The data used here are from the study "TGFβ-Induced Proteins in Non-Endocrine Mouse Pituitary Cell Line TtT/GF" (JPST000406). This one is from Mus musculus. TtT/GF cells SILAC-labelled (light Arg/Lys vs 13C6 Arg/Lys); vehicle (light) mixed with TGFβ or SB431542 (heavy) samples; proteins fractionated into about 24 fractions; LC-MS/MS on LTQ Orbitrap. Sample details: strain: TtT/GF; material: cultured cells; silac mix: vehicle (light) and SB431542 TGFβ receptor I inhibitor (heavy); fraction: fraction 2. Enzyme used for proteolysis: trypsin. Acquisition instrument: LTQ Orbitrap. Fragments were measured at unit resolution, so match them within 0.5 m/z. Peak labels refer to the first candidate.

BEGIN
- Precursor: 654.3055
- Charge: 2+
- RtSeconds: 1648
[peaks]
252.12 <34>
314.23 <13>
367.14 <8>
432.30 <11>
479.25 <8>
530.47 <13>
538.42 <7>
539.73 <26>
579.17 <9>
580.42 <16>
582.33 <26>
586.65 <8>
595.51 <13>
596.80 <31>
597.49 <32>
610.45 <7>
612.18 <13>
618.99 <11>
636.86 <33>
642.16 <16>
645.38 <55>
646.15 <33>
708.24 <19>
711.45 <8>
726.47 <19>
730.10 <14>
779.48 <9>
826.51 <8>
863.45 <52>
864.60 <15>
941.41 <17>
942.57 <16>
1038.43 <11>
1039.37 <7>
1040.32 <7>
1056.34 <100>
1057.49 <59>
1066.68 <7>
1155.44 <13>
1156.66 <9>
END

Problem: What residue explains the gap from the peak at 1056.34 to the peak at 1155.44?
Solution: For a gap of 99.10, the match is valine (V), with residue mass 99.07.

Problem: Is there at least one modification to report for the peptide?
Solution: Yes. To report: a heavy SILAC label on K11.

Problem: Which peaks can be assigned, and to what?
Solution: 252.12 y2 +VK[Label:13C(6)], 367.14 y3 +D, 597.49 y5 +TE, 726.47 y6 +E, 863.45 y7 +H, 432.30 y7++, 539.73 y9++ +TL, 596.80 y10++ +D, 582.33 b5, 711.45 b6 +E, 941.41 b8 +TE, 1056.34 b9 +D, 1155.44 b10 +V, 479.25 y4-NH3, 580.42 y5-NH3, 530.47 y9-H2O++, 314.23 b3-H2O, 1038.43 b9-H2O, 645.38 precursor-H2O++, 864.60 y7 isotope, 1039.37 b9-H2O isotope, 1057.49 b9 isotope

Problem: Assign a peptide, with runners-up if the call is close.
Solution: {"DDTLHETEDVK[Label:13C(6)]": "99%"}

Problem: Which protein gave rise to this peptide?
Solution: Cytochrome b-c1 complex subunit 7 (Uqcrb, Q9D855), residues 35 to 45.